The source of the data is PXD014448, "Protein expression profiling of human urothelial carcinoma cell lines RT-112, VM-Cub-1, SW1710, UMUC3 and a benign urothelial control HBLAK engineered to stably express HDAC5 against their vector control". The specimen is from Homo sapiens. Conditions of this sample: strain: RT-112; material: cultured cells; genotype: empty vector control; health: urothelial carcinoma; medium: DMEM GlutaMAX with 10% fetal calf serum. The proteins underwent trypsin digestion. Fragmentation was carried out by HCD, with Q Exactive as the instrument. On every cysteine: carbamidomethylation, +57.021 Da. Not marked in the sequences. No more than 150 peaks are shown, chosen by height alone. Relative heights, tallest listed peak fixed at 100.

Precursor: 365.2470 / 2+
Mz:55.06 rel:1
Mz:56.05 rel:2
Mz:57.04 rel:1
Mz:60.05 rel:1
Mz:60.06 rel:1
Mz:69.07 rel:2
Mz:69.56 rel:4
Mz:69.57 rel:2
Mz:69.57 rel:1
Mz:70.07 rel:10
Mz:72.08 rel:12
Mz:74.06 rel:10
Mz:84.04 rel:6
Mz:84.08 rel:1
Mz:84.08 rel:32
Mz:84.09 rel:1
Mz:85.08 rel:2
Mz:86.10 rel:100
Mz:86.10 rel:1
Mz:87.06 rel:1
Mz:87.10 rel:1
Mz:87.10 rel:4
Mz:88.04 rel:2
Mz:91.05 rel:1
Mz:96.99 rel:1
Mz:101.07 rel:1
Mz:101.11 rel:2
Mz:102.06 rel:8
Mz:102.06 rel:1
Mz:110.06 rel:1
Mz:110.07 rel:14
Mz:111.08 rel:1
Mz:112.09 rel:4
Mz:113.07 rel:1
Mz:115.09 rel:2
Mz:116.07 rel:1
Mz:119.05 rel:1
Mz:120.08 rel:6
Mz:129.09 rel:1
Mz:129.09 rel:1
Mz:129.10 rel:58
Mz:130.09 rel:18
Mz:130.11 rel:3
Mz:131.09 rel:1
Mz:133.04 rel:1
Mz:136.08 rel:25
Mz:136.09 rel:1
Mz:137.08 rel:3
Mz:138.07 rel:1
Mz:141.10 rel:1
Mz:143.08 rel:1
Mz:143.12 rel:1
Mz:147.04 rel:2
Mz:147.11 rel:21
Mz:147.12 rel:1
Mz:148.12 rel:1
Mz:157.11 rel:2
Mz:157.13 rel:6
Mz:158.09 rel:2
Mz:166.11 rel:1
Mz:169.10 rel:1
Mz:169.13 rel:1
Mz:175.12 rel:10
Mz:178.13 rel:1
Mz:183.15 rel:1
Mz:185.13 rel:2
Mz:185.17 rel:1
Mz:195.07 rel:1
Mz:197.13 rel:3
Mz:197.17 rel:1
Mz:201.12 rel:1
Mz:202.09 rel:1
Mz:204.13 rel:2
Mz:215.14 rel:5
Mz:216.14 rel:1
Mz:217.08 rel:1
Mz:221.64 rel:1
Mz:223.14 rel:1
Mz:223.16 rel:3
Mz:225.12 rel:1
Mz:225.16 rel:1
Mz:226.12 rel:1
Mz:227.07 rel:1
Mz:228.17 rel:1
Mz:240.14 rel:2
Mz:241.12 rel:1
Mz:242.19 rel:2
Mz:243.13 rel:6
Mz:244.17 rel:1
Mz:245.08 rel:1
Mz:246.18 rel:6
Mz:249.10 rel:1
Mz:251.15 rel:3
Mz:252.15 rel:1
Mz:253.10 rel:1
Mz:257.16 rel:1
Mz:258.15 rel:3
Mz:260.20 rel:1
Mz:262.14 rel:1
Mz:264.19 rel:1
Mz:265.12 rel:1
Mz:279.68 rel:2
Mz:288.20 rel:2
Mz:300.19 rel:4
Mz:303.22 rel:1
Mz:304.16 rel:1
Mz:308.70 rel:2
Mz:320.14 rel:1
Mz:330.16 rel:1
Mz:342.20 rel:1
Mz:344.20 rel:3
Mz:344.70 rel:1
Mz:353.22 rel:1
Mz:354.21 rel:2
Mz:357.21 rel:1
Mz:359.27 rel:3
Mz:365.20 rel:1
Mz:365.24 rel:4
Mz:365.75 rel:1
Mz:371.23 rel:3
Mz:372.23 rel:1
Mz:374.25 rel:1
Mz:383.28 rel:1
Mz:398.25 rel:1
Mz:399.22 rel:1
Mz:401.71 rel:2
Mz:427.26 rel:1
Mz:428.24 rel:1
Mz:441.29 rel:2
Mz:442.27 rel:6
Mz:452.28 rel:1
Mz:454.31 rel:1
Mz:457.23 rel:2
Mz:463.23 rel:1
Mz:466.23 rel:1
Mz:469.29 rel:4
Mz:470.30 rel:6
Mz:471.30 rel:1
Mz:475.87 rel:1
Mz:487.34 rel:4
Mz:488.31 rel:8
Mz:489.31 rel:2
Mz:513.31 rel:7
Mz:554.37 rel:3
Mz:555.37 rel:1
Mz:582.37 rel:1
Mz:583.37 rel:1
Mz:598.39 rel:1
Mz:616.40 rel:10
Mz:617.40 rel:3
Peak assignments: 147.11 = y1 +K, 246.18 = y2 +V, 359.27 = y3 +L, 258.15 = b3 +VAS, 371.23 = b4 +L, 129.10 = y1-H2O, 130.09 = y1-NH3, 228.17 = y2-H2O, 240.14 = b3-H2O, 353.22 = b4-H2O, 143.12 = a2, 365.24 = precursor^2, 60.05 = imm(S), 72.08 = imm(V), 84.08 = imm(K-NH3), 86.10 = imm(L/I), 101.11 = imm(K), 85.08 = imm(K-NH3) M+1, 130.11 = y1-H2O M+1, 131.09 = y1-NH3 M+1, 148.12 = y1 M+1, 365.75 = precursor^2 M+1, 372.23 = b4 M+1
Proposed sequence: VASLLVK (prob. 50%); or anything else (prob. 50%)
Observed mass: 728.479 Da